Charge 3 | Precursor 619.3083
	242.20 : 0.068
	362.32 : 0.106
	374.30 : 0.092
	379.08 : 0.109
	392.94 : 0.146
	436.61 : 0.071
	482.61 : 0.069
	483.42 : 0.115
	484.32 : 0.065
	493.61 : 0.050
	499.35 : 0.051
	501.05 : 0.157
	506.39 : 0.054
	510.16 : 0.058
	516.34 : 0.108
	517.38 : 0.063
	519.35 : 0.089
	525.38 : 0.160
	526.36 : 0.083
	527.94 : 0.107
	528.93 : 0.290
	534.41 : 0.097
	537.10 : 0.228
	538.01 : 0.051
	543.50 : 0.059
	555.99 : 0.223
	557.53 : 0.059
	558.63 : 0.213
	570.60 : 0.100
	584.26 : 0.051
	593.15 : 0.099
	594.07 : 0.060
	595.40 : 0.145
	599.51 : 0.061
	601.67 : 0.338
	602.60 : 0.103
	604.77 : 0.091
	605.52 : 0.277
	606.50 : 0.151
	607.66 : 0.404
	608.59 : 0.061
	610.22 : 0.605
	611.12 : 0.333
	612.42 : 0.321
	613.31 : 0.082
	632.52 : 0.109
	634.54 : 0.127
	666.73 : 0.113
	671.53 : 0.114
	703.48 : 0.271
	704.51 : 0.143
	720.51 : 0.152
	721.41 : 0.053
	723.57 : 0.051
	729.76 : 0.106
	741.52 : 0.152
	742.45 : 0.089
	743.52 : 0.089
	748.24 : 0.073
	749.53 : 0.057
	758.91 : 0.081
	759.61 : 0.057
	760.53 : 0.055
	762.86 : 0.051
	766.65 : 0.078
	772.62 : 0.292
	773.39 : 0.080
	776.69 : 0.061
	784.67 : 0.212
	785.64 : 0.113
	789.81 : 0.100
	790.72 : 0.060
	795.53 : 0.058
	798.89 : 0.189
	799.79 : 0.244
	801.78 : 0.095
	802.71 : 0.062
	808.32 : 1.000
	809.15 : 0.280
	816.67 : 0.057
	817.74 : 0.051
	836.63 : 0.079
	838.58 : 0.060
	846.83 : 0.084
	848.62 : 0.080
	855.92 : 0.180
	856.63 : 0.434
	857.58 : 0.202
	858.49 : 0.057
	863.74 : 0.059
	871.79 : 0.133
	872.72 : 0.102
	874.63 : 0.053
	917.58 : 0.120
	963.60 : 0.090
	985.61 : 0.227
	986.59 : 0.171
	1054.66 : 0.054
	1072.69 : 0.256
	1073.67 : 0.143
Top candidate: LKPFANISEDESYTNK
Conf.: near certain
Mods: none
Theoretical neutral mass: 1854.9000 Da
Precursor error: +1.7 ppm
Bonds covered: 11 of 15
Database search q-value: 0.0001
Measured neutral mass: 1854.903 Da
Peaks accounted for:
m/z 362.32: y3
m/z 525.38: y4
m/z 612.42: y5
m/z 741.52: y6
m/z 856.63: y7
m/z 985.61: y8
m/z 493.61: y8 2+
m/z 1072.69: y9
m/z 537.10: y9 2+
m/z 759.61: y13 2+
m/z 808.32: y14 2+
m/z 557.53: b5
m/z 671.53: b6
m/z 784.67: b7
m/z 392.94: b7 2+
m/z 871.79: b8
m/z 436.61: b8 2+
m/z 501.05: b9 2+
m/z 558.63: b10 2+
m/z 666.73: b12 2+
m/z 748.24: b13 2+
m/z 595.40: y5-NH3
m/z 723.57: y6-H2O
m/z 838.58: y7-H2O
m/z 766.65: b7-H2O
m/z 613.31: y5 isotope
m/z 742.45: y6 isotope
m/z 785.64: b7 isotope
m/z 857.58: y7 isotope
m/z 986.59: y8 isotope
m/z 1073.67: y9 isotope

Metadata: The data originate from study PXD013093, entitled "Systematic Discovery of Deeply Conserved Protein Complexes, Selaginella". Taxonomy: Selaginella moellendorffii. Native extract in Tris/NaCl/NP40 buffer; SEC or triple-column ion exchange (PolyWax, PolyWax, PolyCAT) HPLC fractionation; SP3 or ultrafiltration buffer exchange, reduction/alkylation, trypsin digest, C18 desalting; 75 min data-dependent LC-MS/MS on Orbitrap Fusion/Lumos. The sample: run type: fraction series; material: green tissue; extract: native protein extract, size exclusion chromatography; fraction: SEC fraction 26. Proteolysis was carried out with trypsin. Measured on Orbitrap Fusion Lumos. The fragment scans are low resolution (about ±0.5 m/z).